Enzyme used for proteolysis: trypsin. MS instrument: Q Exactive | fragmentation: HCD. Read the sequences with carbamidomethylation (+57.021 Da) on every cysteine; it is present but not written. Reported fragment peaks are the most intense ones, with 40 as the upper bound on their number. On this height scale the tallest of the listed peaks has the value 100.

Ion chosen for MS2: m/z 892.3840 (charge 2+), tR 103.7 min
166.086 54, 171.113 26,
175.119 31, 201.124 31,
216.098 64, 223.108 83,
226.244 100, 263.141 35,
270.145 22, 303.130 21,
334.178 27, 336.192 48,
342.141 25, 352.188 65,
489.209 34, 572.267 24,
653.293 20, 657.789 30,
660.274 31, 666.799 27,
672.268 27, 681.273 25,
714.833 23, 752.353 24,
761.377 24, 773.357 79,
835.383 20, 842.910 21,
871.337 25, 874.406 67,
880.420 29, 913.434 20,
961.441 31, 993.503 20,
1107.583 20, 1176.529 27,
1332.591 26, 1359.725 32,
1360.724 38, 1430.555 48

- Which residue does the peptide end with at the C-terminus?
  F (phenylalanine).

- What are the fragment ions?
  {"223.108": "y2", "773.357": "b8-H3PO4", "874.406": "b9-H3PO4", "216.098": "b2", "166.086": "y1", "1430.555": "b14-H2O", "336.192": "y3", "489.209": "b5-H3PO4", "660.274": "b7-H3PO4", "201.124": "int SL", "961.441": "b10-H3PO4", "1176.529": "b12-H3PO4", "171.113": "int LG", "871.337": "b8", "342.141": "b4-H3PO4", "303.130": "int SSQ", "913.434": "y9"}

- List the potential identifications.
  SQGS[Phospho]FGNLTSSQSSLGF [probable, 90%]; or S[Phospho]QGSFGNLTSSQSSLGF [unlikely, 5%]

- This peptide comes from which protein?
  Protein OXIDATIVE STRESS 3 LIKE 1 (O3L1, Q9C593), residues 221 to 237.